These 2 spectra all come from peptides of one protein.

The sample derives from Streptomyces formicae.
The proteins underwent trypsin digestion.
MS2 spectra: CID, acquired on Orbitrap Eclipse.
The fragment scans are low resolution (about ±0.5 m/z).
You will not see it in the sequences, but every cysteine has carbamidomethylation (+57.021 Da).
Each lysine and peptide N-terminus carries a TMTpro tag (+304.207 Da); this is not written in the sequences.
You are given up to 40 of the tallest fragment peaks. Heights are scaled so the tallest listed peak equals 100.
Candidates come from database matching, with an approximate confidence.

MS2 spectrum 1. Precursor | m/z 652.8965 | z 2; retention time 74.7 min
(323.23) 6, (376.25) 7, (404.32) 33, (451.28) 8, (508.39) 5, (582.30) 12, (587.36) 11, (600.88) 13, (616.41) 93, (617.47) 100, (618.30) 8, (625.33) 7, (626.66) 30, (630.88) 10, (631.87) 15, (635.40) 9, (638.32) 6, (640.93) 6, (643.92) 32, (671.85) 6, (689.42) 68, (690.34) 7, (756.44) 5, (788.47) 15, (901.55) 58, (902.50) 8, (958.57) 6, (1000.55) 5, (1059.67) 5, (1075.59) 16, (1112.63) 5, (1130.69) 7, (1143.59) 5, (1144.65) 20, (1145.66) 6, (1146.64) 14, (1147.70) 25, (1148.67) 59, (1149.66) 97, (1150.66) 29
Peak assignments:
616.41  y6
901.55  y9 +GLD
451.28  y9++
689.42  b4
788.47  b5 +V
958.57  b7 +LG
1059.67  b8 +T
1130.69  b9 +A
1112.63  b9-H2O
376.25  a1
404.32  b1 or y4
643.92  precursor-H2O++
690.34  b4 iso1
902.50  y9 iso1
Candidates:
1. VGLDVLGTAR: high, 99%

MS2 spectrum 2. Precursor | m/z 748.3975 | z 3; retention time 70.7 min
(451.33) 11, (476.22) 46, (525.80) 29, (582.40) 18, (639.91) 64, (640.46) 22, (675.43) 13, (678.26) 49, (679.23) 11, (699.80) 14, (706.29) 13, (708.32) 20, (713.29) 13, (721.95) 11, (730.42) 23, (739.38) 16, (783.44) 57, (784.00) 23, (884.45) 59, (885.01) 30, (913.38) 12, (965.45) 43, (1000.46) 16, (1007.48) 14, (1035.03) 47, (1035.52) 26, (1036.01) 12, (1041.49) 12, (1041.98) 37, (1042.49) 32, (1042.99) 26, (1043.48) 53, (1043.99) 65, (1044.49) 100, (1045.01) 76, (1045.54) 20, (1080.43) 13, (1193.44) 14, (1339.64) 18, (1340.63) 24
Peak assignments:
476.22  y3 +WDR
678.26  y5 +SD
965.45  y8 +ATD
1080.43  y9 +D
1193.44  y10 +I
913.38  y13++ +KAE
525.80  b4++
582.40  b5++ +I
639.91  b6++ +D
675.43  b7++ +A
783.44  b9++ +TD
884.45  b11++ +SD
1035.03  b13++ +WD
679.23  y5 iso1
Candidates:
1. IKAEIDATDSDWDR: high, 99%

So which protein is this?
Chaperonin GroEL (groEL, A0A291QDT9).

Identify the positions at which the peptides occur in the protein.
VGLDVLGTAR (312-321), IKAEIDATDSDWDR (349-362).

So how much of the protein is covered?
A total of 24 of 542 residues (4%).